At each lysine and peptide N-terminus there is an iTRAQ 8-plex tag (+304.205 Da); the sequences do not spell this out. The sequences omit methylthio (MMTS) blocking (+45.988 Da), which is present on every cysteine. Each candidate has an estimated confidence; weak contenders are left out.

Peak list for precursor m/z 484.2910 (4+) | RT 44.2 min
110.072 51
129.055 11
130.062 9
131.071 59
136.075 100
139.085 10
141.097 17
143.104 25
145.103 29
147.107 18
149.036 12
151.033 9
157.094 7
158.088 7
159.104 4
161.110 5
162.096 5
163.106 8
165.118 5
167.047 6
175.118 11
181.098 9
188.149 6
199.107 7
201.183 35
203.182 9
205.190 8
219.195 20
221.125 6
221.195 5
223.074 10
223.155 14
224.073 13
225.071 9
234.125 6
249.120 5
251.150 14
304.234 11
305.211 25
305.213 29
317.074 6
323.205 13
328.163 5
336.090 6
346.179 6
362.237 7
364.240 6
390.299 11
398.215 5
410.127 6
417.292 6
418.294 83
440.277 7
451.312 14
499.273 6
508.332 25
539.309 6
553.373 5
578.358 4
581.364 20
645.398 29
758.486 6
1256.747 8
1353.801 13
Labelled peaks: 451.312 -> y1 +K, 508.332 -> y2 +G, 645.398 -> y3 +H, 323.205 -> y3 2+, 758.486 -> y4 +L, 578.358 -> y7 2+ +FLH, 1256.747 -> y8 +T, 1353.801 -> y9 +P, 418.294 -> b1 +I, 581.364 -> b2 +Y, 390.299 -> a1, 553.373 -> a2, 181.098 -> internal PT-H2O, 199.107 -> internal PT, 223.155 -> internal LH-CO, 251.150 -> internal LH, 346.179 -> internal PTF, 110.072 -> immonium H, 136.075 -> immonium Y, 305.213 -> cleaved tag
Best candidate: IYPTFLHLHGK (high, 99%)
Molecular formula: C79[13C]14H144N22[15N]2O20
Calculated monoisotopic mass: 1933.1399 Da
Backbone bonds with an ion: 8 of 10
Protein: FACT complex subunit SSRP1 (SSRP1, Q08945)
Location: 218-228

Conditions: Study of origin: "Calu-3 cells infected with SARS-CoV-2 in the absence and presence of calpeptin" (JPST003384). Sample species: Homo sapiens. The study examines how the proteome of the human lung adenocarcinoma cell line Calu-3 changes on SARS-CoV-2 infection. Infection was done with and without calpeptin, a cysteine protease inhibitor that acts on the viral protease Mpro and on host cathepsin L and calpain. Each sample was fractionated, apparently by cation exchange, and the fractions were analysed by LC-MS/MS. Experimental condition: strain: Calu-3; material: cells. The peptides come from proteins digested with trypsin. MS instrument: TripleTOF 5600.